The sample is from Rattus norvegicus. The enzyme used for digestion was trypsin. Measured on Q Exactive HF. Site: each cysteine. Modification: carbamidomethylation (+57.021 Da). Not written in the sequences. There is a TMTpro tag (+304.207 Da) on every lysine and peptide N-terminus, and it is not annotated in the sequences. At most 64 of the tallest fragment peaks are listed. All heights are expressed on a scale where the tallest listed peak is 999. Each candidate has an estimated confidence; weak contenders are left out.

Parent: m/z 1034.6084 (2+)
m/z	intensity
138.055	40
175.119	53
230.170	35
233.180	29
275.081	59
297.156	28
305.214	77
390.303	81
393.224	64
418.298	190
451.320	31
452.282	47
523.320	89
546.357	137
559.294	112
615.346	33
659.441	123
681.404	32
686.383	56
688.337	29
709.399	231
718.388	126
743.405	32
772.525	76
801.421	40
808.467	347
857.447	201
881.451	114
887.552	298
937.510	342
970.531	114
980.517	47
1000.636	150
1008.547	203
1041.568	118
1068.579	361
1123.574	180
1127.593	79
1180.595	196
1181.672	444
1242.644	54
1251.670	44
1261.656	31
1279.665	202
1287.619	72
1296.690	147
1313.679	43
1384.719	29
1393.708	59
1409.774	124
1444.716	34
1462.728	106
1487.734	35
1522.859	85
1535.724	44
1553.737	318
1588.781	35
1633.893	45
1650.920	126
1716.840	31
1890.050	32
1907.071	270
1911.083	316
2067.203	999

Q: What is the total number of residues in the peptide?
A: Number of residues: 17.

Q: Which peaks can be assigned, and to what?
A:
175.12 → y1
305.21 → cleaved tag
390.30 → a1
418.30 → b1
546.36 → b2
559.29 → y6
659.44 → b3
688.34 → y7
772.53 → b4
801.42 → y8
887.55 → b5
1000.64 → b6
1068.58 → y11
1181.67 → y12
1279.67 → y13-NH3
1296.69 → y13
1409.77 → y14
1522.86 → y15
1633.89 → y16-NH3
1650.92 → y16

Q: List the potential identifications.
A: IQLLDLPGIIEGAAQGR
Estimated probability: 99%
Runners-up: none found

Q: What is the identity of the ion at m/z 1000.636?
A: For m/z 1000.636, the assignment is b6: the first 6 residues (IQLLDL), charge 1+.

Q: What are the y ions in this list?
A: y1, y6, y7, y8, y11, y12, y13, y14, y15 and y16.

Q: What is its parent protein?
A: Developmentally-regulated GTP-binding protein 2 (Drg2, A6HF46), residues 111 to 127.